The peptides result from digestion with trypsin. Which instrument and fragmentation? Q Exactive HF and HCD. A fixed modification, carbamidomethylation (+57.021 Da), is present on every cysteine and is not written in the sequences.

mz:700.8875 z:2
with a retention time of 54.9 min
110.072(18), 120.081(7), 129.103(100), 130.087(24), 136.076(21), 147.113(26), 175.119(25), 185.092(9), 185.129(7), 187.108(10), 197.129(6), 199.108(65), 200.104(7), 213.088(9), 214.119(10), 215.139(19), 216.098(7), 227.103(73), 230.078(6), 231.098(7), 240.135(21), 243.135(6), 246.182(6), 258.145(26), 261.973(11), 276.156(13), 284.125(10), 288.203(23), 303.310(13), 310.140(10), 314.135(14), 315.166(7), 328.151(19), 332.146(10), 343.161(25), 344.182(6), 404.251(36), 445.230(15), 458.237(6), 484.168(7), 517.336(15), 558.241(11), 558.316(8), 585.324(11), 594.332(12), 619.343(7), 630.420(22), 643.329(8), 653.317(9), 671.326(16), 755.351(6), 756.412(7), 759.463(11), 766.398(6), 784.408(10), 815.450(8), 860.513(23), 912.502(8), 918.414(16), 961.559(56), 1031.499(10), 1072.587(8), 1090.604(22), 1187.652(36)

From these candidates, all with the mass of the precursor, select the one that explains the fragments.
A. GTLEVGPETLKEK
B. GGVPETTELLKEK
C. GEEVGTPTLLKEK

Answer: B, GGVPETTELLKEK.

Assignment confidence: very high
Fragment ions: 129.103 y(1)-H2O | 130.087 y(1)-NH3 | 147.113 y(1) | 214.119 b(3) | 258.145 y(2)-H2O | 276.156 y(2) | 310.140 int PET-H2O | 314.135 int ETT-H2O | 328.151 int PET | 332.146 int ETT | 344.182 int TEL | 404.251 y(3) | 445.230 int TTEL | 517.336 y(4) | 558.241 int PETTE | 585.324 y(10)-H2O²⁺ | 594.332 y(10)²⁺ | 630.420 y(5) | 671.326 int PETTEL | 759.463 y(6) | 860.513 y(7) | 961.559 y(8) | 1072.587 y(9)-H2O | 1090.604 y(9) | 1187.652 y(10)